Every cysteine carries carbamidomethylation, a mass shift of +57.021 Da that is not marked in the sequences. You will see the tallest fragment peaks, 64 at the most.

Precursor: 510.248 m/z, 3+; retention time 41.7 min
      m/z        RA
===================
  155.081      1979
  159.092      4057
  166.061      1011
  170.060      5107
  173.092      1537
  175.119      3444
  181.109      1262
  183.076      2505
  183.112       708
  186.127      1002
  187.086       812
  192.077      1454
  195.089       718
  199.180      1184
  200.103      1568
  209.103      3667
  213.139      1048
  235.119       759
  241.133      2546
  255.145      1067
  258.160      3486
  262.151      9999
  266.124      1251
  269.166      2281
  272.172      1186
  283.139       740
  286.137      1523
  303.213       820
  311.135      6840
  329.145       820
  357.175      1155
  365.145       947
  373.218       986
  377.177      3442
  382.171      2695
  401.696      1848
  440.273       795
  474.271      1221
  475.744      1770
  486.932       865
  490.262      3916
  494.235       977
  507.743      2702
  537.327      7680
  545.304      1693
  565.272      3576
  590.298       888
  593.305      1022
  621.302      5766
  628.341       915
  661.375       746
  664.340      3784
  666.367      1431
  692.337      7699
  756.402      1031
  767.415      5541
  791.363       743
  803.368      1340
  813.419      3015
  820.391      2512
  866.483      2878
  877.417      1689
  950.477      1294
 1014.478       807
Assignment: WVTQHGGAM(+15.99)ATTPR
Posterior probability: 99%
Close rivals: none found
Chemical formula: C65H101N21O20S
Intensity explained: 30%
Bond coverage: 9 of 13
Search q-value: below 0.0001
Protein: 6-phosphogluconate dehydrogenase domain protein (SPO0792, Q5LVB0)
Residues: 40-53
Observed mass: 1527.722 Da
Order taken from the database: W1-Q4, G7-A8
Labelled peaks: y1 = 175.12; y2 = 272.17; y3 = 373.22; y4 = 474.27; y5 = 545.30; y6 = 692.34; y8 = 820.39; y9 = 877.42; y10 = 1014.48; y10++ = 507.74; y2-NH3 = 255.15; y6-CH4SO = 628.34; y8-CH4SO = 756.40; y8-NH3 = 803.37; y8-H2O++ = 401.70; y9-CH4SO = 813.42; y10-CH4SO = 950.48; y10-CH4SO++ = 475.74; a2 = 258.16; W immonium = 159.09
Another precursor seems to contribute: AHGIDAVVTEPHKR/3 at m/z 510.61, with b2 = 209.10; b3 = 266.12; y2 = 303.21; y3 = 440.27; b5 = 494.24; y4 = 537.33; b6 = 565.27; b7 = 664.34; y5 = 666.37; y6 = 767.42; y7 = 866.48

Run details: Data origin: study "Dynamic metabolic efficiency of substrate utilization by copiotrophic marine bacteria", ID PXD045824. The study's record names Alteromonas macleodii and Ruegeria pomeroyi DSS-3. Conditions of this sample: strain: DSS-3; material: cells; medium: acetate. The proteins were cleaved with trypsin. Measurements were performed with Orbitrap Fusion as the instrument.